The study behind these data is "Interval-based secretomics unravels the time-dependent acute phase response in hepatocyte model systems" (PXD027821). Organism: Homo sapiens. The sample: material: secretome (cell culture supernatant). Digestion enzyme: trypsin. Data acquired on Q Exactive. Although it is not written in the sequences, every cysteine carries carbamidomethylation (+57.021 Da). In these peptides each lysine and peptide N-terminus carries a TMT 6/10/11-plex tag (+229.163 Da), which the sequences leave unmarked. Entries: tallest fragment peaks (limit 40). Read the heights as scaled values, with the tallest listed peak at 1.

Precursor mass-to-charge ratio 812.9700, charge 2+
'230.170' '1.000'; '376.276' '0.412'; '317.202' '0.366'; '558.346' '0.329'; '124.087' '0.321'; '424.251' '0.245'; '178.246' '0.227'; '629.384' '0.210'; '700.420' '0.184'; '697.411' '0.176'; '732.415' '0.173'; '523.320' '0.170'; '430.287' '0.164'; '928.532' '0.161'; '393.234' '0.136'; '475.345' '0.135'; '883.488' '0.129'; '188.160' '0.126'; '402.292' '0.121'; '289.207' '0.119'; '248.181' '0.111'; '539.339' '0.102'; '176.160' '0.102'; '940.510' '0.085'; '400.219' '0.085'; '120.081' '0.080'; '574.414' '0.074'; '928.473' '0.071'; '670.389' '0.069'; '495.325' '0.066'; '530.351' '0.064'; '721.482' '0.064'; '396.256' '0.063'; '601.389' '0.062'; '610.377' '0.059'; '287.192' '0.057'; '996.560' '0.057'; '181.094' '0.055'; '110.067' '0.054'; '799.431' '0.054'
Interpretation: SIQAALDSAYK, probability 99%
Matched intensity: 57%; Protein match: TATA element modulatory factor (TMF1, P82094); Position in protein: 655-665; Protein's organism: Homo sapiens
Fragment assignments:
'230.170' '1.000' <cleaved tag>; '376.276' '0.412' <y1>; '317.202' '0.366' <b1>; '558.346' '0.329' <b3>; '124.087' '0.321' <?>; '424.251' '0.245' <?>; '178.246' '0.227' <?>; '629.384' '0.210' <b4>; '700.420' '0.184' <b5>; '697.411' '0.176' <y4>; '732.415' '0.173' <?>; '523.320' '0.170' <?>; '430.287' '0.164' <b2>; '928.532' '0.161' <b7>; '393.234' '0.136' <?>; '475.345' '0.135' <?>; '883.488' '0.129' <?>; '188.160' '0.126' <?>; '402.292' '0.121' <a2>; '289.207' '0.119' <a1>; '248.181' '0.111' <?>; '539.339' '0.102' <y2>; '176.160' '0.102' <?>; '940.510' '0.085' <?>; '400.219' '0.085' <?>; '120.081' '0.080' <?>; '574.414' '0.074' <?>; '928.473' '0.071' <?>; '670.389' '0.069' <?>; '495.325' '0.066' <?>; '530.351' '0.064' <a3>; '721.482' '0.064' <?>; '396.256' '0.063' <?>; '601.389' '0.062' <a4>; '610.377' '0.059' <y3>; '287.192' '0.057' <?>; '996.560' '0.057' <y7>; '181.094' '0.055' <?>; '110.067' '0.054' <?>; '799.431' '0.054' <?>